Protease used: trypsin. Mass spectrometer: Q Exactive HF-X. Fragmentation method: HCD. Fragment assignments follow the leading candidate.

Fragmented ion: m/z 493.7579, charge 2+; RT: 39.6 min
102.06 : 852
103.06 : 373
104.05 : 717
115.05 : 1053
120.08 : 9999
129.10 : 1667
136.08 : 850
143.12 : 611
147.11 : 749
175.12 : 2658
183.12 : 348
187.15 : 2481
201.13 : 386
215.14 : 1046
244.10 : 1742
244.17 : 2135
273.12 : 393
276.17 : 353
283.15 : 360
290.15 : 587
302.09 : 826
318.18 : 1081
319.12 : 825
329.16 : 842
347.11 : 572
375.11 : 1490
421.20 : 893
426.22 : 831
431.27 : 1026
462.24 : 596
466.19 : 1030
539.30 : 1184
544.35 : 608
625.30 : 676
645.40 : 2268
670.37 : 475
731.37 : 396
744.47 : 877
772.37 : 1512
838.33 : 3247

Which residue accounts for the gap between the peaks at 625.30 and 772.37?
Gap: 147.07 | Match: phenylalanine (F) | Residue mass: 147.07

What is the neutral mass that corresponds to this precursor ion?
985.501 Da, from (m/z − 1.00728) × 2.

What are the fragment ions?
102.06 [Imm-E]; 120.08 [Imm-F]; 136.08 [Imm-Y]; 175.12 [y(1)]; 187.15 [a(2)]; 215.14 [b(2)]; 276.17 [y(2)]; 462.24 [y(4)]; 625.30 [y(5)]; 772.37 [y(6)]

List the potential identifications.
TLFYGETR
Match probability: 99%
Probable co-eluting peptide: GGEVTLLGNK, 2+, precursor 494.28. Ions: 115.05 [b(2)]; 147.11 [y(1)]; 244.10 [b(3)]; 318.18 [y(3)]; 431.27 [y(4)]; 544.35 [y(5)]; 645.40 [y(6)]; 744.47 [y(7)]